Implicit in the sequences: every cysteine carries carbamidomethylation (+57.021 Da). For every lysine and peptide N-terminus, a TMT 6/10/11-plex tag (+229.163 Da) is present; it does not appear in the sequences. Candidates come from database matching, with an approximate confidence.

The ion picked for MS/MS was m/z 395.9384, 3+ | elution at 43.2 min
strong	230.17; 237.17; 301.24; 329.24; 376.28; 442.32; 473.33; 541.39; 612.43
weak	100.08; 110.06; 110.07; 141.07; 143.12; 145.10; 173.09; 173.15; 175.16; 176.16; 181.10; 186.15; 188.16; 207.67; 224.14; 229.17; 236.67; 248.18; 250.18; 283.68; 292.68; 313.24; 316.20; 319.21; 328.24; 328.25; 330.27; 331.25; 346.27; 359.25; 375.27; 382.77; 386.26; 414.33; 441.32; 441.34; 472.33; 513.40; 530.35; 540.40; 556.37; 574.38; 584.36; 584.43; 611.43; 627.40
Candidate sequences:
- VIVATPK (near certain)
Formula: C50[13C]8H102N10[15N]2O13; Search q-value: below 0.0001; Protein's organism: Mus musculus; Stretches of unproven order: none
Interpreted peaks: 145.10 is int. AT-CO, 173.09 is int. AT, 230.17 is intact tag, 237.17 is y2 2+, 301.24 is a1, 329.24 is b1, 359.25 is y1-NH3, 376.28 is y1, 414.33 is a2, 442.32 is b2, 473.33 is y2, 513.40 is a3, 541.39 is b3, 556.37 is y3-H2O, 574.38 is y3, 584.43 is a4, 612.43 is b4, 627.40 is y4-H2O

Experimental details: The biological material was derived from Mus musculus. Sample details: material: skeletal muscle. Enzyme used for proteolysis: trypsin. Instrument for these spectra: Q Exactive HF.